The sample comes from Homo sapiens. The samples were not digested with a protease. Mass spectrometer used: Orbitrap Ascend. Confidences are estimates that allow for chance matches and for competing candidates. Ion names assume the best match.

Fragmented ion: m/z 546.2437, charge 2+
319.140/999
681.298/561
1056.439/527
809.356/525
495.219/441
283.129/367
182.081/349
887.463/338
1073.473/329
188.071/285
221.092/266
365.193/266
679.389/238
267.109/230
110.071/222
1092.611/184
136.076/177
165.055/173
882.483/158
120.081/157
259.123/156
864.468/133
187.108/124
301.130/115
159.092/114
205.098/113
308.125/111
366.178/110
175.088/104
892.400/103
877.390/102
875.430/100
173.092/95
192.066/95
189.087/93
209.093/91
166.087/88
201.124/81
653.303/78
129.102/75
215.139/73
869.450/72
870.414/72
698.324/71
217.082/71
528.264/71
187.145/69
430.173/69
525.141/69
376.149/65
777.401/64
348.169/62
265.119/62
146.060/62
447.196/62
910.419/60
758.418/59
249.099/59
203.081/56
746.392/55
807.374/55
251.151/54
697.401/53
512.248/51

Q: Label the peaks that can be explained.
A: 182.081 y1 +Y, 283.129 y2 +T, 267.109 b2 +HE, 366.178 b3 +V, 495.219 b4 +E, 681.298 b5 +W, 809.356 b6 +Q, 265.119 y2-18, 807.374 y6-18, 249.099 b2-18, 348.169 b3-18, 892.400 b7-18, 447.196 b7-17^2, 653.303 a5, 110.071 immonium H, 136.076 immonium Y, 159.092 immonium W

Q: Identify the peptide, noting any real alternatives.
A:
1. HEVEWQTY (99%)

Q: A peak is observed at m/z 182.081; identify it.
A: Assignment for m/z 182.081: y1, i.e. the last residue (Y), charge 1+.

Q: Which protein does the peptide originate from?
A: Transmembrane protein 62 (TMEM62, Q0P6H9), residues 114 to 121.

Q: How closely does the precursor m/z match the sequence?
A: Against the calculated m/z of 546.2433, the error is +0.8 ppm.